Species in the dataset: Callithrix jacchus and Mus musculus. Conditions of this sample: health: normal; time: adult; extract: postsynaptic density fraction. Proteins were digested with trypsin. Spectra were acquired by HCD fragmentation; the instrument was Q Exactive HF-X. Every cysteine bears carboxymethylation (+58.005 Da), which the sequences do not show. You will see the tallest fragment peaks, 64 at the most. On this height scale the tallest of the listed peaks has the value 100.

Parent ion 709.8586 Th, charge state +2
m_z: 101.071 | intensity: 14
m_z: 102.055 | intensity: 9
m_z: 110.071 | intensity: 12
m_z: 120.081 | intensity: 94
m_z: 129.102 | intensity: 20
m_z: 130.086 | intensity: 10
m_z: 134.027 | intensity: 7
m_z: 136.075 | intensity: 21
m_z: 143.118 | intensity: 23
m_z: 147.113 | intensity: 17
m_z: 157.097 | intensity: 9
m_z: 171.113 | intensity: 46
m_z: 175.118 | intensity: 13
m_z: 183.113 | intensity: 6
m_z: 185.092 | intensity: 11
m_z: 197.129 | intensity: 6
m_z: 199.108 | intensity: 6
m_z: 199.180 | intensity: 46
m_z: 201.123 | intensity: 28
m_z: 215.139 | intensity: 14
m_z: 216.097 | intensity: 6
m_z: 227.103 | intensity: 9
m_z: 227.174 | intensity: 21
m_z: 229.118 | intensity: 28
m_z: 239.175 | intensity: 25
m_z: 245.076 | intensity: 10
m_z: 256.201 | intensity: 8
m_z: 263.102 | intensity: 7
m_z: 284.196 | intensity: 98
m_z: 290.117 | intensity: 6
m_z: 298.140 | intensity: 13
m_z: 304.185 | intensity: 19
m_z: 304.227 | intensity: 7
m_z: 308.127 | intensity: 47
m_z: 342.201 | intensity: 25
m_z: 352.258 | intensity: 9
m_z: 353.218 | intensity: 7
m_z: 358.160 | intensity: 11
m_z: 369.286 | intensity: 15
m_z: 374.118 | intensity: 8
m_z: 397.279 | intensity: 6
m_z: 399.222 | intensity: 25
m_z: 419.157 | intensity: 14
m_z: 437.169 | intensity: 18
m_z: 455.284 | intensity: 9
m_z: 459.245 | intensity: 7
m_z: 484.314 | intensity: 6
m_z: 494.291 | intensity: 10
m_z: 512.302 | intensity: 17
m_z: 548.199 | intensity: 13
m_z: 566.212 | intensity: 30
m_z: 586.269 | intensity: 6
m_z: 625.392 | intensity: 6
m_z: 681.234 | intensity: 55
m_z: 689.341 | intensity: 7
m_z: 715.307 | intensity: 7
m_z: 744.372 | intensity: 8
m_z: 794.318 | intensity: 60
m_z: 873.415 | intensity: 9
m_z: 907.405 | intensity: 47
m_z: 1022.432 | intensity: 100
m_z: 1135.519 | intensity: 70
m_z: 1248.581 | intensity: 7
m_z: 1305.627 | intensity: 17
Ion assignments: imm E = 102.055, y1-H2O = 129.102, y1-NH3 = 130.086, a2 = 143.118, y1 = 147.113, b2 = 171.113, int. IL-CO = 199.180, int. LD-CO = 201.123, int. IL = 227.174, int. LD = 229.118, int. DE = 245.076, a3 = 256.201, b3 = 284.196, y2-H2O = 290.117, y2 = 308.127, int. ILD = 342.201, int. LDE = 358.160, a4 = 369.286, int. DEE = 374.118, b4 = 397.279, int. GILD = 399.222, y3-H2O = 419.157, y3 = 437.169, int. ILDL = 455.284, a5 = 484.314, b5-H2O = 494.291, b5 = 512.302, y4-H2O = 548.199, y4 = 566.212, b6 = 625.392, y5 = 681.234, y6 = 794.318, y7 = 907.405, y8 = 1022.432, y9 = 1135.519, y11 = 1305.627
Best match: LGILDLLDEECK, very high
Modifications: only the fixed ones
Formula: C61H103N13O23S
Calculated mass: 1417.7010 Da
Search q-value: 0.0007
Neutral mass: 1417.703 Da
Order not shown by the fragments: none